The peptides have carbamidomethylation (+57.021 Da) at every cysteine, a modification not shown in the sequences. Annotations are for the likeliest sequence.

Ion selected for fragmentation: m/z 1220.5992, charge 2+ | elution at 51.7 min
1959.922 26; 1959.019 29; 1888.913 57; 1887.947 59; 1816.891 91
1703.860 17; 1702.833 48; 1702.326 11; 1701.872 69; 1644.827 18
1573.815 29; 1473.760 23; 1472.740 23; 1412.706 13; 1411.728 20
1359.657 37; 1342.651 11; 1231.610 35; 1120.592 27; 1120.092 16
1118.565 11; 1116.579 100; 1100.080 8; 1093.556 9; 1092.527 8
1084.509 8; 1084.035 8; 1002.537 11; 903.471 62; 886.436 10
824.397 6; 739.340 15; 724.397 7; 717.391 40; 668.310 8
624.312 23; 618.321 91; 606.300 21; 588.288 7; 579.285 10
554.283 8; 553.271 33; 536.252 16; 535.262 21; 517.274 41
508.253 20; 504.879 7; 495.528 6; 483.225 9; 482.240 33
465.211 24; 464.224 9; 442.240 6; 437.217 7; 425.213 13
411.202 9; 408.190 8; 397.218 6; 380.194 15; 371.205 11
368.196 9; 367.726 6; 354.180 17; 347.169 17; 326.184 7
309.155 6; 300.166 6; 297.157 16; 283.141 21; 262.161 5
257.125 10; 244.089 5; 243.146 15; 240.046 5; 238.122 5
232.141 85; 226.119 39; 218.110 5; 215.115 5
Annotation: 232.141 [y2+], 347.169 [y3+], 517.274 [y5+], 618.321 [y6+], 717.391 [y7+], 903.471 [y8+], 1002.537 [y9+], 1116.579 [y11+], 1231.610 [y12+], 1359.657 [y13+], 1472.740 [y14+], 1573.815 [y15+], 1644.827 [y16+], 1701.872 [y17+], 1816.891 [y18+], 1887.947 [y19+], 1092.527 [y22++], 257.125 [b4+], 354.180 [b5+], 482.240 [b6+], 553.271 [b7+], 624.312 [b8+], 739.340 [b9+], 215.115 [y2-NH3+], 442.240 [y4-H2O+], 886.436 [y8-NH3+], 1342.651 [y13-NH3+], 1084.035 [y22-NH3++], 464.224 [b6-H2O+], 465.211 [b6-NH3+], 535.262 [b7-H2O+], 536.252 [b7-NH3+], 606.300 [b8-H2O+], 326.184 [a5+], 226.119 [int(PQ)], 283.141 [int(GPQ)], 297.157 [int(PQA)], 368.196 [int(PQAA)], 483.225 [int(PQAAN(+0.98))]
Peptide: AGAGPQAAN(+0.98)GATLQDGGVWVTGLDGR
Confidence: 99%
Chemical formula: C103H162N32O37
Mass error: +2.5 ppm
Intensity explained: 69%
Bond coverage: 19 of 25
Measured neutral mass: 2439.184 Da
Order not shown by the fragments: A1-G4, G22-L23, G25-R26

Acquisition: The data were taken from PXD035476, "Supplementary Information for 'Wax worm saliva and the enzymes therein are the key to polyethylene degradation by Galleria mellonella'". This one is from Galleria mellonella. The study asks whether wax worm (Galleria mellonella larva) saliva and its enzymes oxidize and depolymerize polyethylene. Saliva proteins were profiled by shotgun proteomics, and fractions from size exclusion and ion exchange chromatography were analysed to narrow down candidate oxidases. Experimental condition: material: saliva; time: larva; medium: beeswax. Digestion: trypsin. Measurements were performed with Q Exactive HF as the instrument.